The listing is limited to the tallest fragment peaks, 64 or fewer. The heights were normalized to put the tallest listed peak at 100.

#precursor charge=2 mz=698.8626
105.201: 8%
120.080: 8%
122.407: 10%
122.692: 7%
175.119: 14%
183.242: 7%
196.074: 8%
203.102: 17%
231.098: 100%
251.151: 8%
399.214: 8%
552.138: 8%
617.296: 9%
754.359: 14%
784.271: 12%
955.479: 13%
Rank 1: TEIVSLHAQQDR (prob. 90%)
Modified residues: none
Error: +0.0 ppm
Matched intensity: 65%
Bonds covered: 4 of 11
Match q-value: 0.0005
Neutral mass: 1395.711 Da
Stretches of unproven order: T1-E2, I3-L6, A8-D11
Fragment matches: 175.119 -> y1, 203.102 -> a2, 231.098 -> b2, 251.151 -> int LH, 617.296 -> y5, 754.359 -> y6

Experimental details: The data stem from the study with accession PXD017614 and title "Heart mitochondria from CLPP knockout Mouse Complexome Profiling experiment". Source organism: Mus musculus. Experimental condition: material: heart mitochondria; extract: digitonin, BN-PAGE gel slices. Digestion enzyme: trypsin. The data come from Q Exactive. Charge deconvolution was applied to those fragments whose charge was readable.